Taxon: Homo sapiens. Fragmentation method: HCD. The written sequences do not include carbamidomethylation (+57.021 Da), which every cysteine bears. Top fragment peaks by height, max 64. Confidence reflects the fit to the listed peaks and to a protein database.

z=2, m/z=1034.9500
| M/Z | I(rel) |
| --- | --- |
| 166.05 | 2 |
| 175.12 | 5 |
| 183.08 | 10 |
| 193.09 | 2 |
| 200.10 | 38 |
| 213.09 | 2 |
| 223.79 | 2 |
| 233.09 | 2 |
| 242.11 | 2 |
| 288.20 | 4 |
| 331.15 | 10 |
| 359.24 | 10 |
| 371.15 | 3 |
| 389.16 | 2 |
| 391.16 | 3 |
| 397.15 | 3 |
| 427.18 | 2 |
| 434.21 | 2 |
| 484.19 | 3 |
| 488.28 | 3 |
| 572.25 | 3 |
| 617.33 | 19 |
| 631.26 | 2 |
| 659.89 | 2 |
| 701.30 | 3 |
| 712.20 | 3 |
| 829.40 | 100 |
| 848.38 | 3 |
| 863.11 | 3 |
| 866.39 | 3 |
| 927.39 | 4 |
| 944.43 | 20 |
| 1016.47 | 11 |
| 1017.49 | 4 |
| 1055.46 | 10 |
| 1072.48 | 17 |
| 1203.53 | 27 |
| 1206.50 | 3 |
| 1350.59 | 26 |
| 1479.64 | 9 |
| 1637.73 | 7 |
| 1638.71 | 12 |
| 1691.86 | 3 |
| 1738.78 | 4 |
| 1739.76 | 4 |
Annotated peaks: y1 +R = 175.12, y2 +L = 288.20, y3 +A = 359.24, y4 +E = 488.28, y5 +E = 617.33, y7 +PD = 829.40, y8 +D = 944.43, y9 +Q = 1072.48, y10 +M = 1203.53, y11 +F = 1350.59, y12 +E = 1479.64, y14 +GT = 1637.73, y15 +T = 1738.78, b2 +AQ = 200.10, b3 +M = 331.15, b8 = 866.39, y8-17 = 927.39, y9-17 = 1055.46, b2-17 = 183.08, b6-18 = 572.25, b7-18 = 701.30, b8-18 = 848.38, internal DP = 213.09, internal MT = 233.09
Leading candidate: AQMTGTEFMQDPDEEALR, 0.99
Monoisotopic mass: 2067.8878 Da
Mass error: -1.1 ppm
Explained intensity: 82%
Cleavages seen: 14 of 17
Organism: Homo sapiens
Residues the ladder does not order: A1-Q2, G5-T6, P12-D13